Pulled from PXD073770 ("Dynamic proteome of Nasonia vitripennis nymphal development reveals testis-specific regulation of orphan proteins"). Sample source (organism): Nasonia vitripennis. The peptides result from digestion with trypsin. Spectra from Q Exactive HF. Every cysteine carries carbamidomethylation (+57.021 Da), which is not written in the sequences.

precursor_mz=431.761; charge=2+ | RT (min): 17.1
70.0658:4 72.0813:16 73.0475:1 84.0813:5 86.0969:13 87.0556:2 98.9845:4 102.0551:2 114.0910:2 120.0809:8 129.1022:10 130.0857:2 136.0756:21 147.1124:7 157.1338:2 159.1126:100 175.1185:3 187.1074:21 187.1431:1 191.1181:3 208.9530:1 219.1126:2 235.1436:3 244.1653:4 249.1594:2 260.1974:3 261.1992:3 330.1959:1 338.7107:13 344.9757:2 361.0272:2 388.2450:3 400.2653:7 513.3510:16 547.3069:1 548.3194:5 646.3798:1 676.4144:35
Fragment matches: 147.11 (y1 +K) | 244.17 (y2 +P) | 400.27 (y3 +R) | 513.35 (y4 +L) | 676.41 (y5 +Y) | 338.71 (y5^2+) | 388.25 (y6^2+ +V) | 187.11 (b2 +SV) | 129.10 (y1-H2O) | 130.09 (y1-NH3) | 330.20 (y5-NH3^2+) | 159.11 (a2) | 70.07 (Imm-P) | 72.08 (Imm-V) | 84.08 (Imm-K-NH3) | 86.10 (Imm-L/I) | 136.08 (Imm-Y)
Call: SVYLRPK
Reliability: 99%
Mods: none | Chemical formula: C40H67N11O10 | Explained intensity: 84% | Cleavages seen: 6 of 6 | Source protein: SUMO-activating enzyme subunit (A0A7M7PYL7) | Protein's organism: Nasonia vitripennis | Precursor neutral mass: 861.507 Da | Residues the ladder does not order: none